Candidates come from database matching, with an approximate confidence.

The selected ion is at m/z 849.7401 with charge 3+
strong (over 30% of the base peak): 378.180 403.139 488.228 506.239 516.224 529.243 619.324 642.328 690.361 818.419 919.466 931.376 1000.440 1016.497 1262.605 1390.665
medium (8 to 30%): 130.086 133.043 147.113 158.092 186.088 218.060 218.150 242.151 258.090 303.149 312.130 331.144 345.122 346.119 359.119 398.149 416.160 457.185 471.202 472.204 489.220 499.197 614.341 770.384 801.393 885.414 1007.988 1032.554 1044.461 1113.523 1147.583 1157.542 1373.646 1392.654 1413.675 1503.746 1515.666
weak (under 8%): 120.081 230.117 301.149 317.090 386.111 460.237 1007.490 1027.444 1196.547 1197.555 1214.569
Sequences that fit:
- NAC(cam)GIPC(cam)SALLQDDITQAIQC(cam)AK [firm, 99%]
Modified residues: carbamidomethylation on C3, carbamidomethylation on C7 and carbamidomethylation on C21 | Elemental formula: C104H175N31O37S3 | Calculated monoisotopic mass: 2546.1927 Da | Share of listed intensity explained: 82% | Bond coverage: 18 of 22 | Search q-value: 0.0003 | Observed mass: 2546.198 Da
Annotation:
130.086  y1-NH3
133.043  imm C(cam)
147.113  y1
158.092  a2
186.088  b2
218.060  int C(cam)G
218.150  y2
242.151  int LQ
258.090  int PC(cam)
301.149  int TQA
331.144  int C(cam)GI
345.122  int PC(cam)S
346.119  b3
359.119  int QDD
378.180  y3
386.111  b4-NH3
403.139  b4
416.160  int PC(cam)SA
460.237  y8^2
472.204  int LQDD
488.228  y4-H2O
499.197  b5-NH3
506.239  y4
516.224  b5
529.243  int PC(cam)SAL
619.324  y5
642.328  int PC(cam)SALL
690.361  y6
801.393  y7-NH3
818.419  y7
919.466  y8
931.376  b9
1007.490  y18-H2O^2
1007.988  y18-NH3^2
1016.497  y18^2
1027.444  b10-NH3
1032.554  y9
1044.461  b10
1147.583  y10
1157.542  b11
1262.605  y11
1373.646  y12-NH3
1390.665  y12
1503.746  y13
1515.666  b14

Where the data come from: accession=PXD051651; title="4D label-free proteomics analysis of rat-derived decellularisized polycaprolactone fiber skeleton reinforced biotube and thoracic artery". The sample was sourced from Rattus norvegicus. Experimental condition: material: decellularized polycaprolactone fiber reinforced biotube. The digesting enzyme was trypsin. Mass spectrometer: Orbitrap Fusion. Fragmentation method: HCD.